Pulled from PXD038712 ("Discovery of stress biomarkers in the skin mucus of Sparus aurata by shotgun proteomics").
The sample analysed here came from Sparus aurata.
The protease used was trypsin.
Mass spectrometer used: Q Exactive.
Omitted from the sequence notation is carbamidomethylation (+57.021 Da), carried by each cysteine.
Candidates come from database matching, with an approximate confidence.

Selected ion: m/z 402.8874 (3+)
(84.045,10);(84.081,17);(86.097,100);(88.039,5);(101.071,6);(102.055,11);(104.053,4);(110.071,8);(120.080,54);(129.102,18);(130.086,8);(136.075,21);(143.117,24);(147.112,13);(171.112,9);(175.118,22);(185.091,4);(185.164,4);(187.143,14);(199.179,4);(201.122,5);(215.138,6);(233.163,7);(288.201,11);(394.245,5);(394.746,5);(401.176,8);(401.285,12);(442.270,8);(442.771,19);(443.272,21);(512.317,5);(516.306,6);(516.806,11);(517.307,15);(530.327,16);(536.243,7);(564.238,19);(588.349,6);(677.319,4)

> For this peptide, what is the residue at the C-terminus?
R (arginine).

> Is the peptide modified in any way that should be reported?
No.

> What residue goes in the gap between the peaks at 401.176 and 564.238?
The match is tyrosine (Y): gap 163.062, residue mass 163.063.

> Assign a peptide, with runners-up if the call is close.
{"DREYIEIIR": 0.99}

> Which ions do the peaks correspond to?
[(175.118, "y1+"), (288.201, "y2+"), (401.285, "y3+"), (530.327, "y4+"), (401.176, "b3+"), (564.238, "b4+"), (677.319, "b5+"), (512.317, "y4-H2O+"), (88.039, "a1+"), (536.243, "a4+"), (84.045, "E-H2O immonium"), (86.097, "L/I immonium"), (102.055, "E immonium"), (136.075, "Y immonium")]